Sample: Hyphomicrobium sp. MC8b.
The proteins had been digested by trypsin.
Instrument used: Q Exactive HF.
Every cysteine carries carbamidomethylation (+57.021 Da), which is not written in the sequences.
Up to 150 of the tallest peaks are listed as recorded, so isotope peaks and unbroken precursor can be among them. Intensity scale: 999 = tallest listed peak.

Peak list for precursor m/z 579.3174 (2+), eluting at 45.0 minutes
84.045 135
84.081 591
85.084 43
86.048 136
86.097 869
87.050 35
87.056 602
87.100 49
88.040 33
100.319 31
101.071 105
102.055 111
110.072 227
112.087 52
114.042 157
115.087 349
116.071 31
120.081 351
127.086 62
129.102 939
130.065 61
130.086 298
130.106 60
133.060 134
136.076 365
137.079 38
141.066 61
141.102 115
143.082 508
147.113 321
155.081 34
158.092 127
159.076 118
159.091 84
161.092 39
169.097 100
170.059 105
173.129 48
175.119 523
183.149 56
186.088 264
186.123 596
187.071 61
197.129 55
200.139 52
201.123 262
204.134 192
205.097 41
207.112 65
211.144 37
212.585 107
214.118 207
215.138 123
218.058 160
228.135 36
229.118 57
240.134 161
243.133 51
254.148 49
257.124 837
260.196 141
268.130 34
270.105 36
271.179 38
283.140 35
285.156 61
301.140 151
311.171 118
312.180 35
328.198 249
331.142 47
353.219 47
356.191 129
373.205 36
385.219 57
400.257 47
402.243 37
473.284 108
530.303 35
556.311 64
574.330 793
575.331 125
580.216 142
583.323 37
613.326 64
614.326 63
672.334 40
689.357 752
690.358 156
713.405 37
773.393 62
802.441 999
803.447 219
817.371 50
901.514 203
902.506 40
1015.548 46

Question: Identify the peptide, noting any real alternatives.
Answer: AANVLDTANLR
Match confidence: confident, 99%

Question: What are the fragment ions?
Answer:
* 86.097 = imm L/I
* 87.056 = imm N
* 87.100 = imm L/I 13C
* 88.040 = imm D
* 112.087 = imm R-NH3
* 115.087 = a2
* 143.082 = b2
* 158.092 = y1-NH3
* 175.119 = y1
* 186.088 = AN internal
* 186.123 = NV-CO internal
* 200.139 = NL-CO internal
* 201.123 = LD-CO internal
* 214.118 = NV internal
* 228.135 = NL internal
* 229.118 = LD internal
* 257.124 = b3
* 271.179 = y2-NH3
* 285.156 = ANV internal
* 328.198 = a4
* 356.191 = b4
* 385.219 = y3-NH3
* 402.243 = y3
* 473.284 = y4
* 574.330 = y5
* 575.331 = y5 13C
* 672.334 = y6-NH3
* 689.357 = y6
* 690.358 = y6 13C
* 802.441 = y7
* 803.447 = y7 13C
* 901.514 = y8
* 1015.548 = y9